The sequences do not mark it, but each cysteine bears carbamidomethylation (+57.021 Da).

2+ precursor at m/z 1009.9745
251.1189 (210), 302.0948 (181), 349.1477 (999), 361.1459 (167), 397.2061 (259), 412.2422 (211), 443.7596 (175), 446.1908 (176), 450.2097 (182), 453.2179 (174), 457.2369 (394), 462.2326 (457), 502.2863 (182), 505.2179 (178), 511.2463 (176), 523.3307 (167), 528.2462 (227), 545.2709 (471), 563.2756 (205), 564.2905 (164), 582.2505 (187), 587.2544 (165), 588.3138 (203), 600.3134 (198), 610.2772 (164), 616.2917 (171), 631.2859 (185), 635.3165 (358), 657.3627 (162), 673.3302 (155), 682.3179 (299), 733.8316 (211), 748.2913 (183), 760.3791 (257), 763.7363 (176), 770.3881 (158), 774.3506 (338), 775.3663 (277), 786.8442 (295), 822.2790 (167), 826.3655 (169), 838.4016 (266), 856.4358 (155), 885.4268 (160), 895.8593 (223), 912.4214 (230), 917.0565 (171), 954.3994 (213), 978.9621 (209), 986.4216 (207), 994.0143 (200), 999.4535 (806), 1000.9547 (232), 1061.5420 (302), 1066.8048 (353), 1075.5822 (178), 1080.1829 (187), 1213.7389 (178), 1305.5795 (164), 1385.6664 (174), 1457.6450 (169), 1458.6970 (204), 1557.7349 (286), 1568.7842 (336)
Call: SFNLTAGSLESTEYTYVH 50%
Peaks accounted for: 349.1477 = b3 | 462.2326 = b4 | 545.2709 = b5-H2O | 563.2756 = b5 | 673.3302 = b7-H2O | 682.3179 = y5 | 912.4214 = y7 | 999.4535 = y8 | 1000.9547 = precursor-H2O^2 | 1557.7349 = y14

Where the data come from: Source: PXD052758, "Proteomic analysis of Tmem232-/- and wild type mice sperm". Sample source (organism): Mus musculus. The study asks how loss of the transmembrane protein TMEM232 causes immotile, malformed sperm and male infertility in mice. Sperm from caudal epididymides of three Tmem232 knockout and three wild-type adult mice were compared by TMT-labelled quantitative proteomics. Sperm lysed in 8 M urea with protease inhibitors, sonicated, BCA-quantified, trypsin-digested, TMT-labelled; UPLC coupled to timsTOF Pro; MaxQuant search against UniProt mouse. Sample conditions: material: sperm from caudal epididymis; time: 8 weeks old; multiplexed genotypes: Tmem232 knockout and wild type. Digestion was done with trypsin. The peptides were measured on timsTOF Pro. Fragment m/z values are singly charged equivalents where a charge could be assigned, and as recorded otherwise.